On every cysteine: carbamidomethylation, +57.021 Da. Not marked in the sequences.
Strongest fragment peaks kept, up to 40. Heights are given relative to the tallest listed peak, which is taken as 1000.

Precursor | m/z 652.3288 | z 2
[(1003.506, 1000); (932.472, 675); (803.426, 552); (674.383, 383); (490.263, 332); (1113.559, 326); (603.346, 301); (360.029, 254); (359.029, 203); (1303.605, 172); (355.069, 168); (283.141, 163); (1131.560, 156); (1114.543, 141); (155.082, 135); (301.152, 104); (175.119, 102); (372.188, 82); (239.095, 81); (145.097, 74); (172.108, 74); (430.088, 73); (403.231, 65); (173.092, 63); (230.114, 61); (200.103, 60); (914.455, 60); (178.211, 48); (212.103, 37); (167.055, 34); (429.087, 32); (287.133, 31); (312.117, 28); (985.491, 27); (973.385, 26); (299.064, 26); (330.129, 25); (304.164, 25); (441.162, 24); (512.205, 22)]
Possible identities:
- ATQAEEALSVER	99%
Elemental formula: C53H90N16O22
Backbone bonds with an ion: 10 of 11
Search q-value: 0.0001
Source protein: Coiled-coil domain-containing protein 186 (LOC113492347, A0A7E5VBF5)
Protein positions: 611-622
Matched peaks: [(145.097, "a2+"), (155.082, "b2-H2O+"), (172.108, "int QA-CO"), (173.092, "b2+"), (175.119, "y1+"), (200.103, "int QA"), (212.103, "int TQ-H2O"), (230.114, "int TQ"), (283.141, "b3-H2O+"), (287.133, "y2-NH3+"), (301.152, "b3+"), (304.164, "y2+"), (312.117, "int AEE-H2O"), (330.129, "int AEE"), (372.188, "b4+"), (403.231, "y3+"), (490.263, "y4+"), (603.346, "y5+"), (674.383, "y6+"), (803.426, "y7+"), (914.455, "y8-H2O+"), (932.472, "y8+"), (985.491, "y9-H2O+"), (1003.506, "y9+"), (1113.559, "y10-H2O+"), (1114.543, "y10-NH3+"), (1131.560, "y10+")]

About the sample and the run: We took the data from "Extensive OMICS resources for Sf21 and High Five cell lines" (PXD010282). Organisms in this study: Spodoptera frugiperda and Trichoplusia ni. Sample details: strain: High Five; material: cells; extract: tryptic peptides, high pH reversed-phase prefractionated; method: MaxQuant Andromeda peak list, HCD FTMS. Peptides were generated by digestion with trypsin. Peaks come from MaxQuant's processed lists, in which most multiply charged fragments are given as 1+.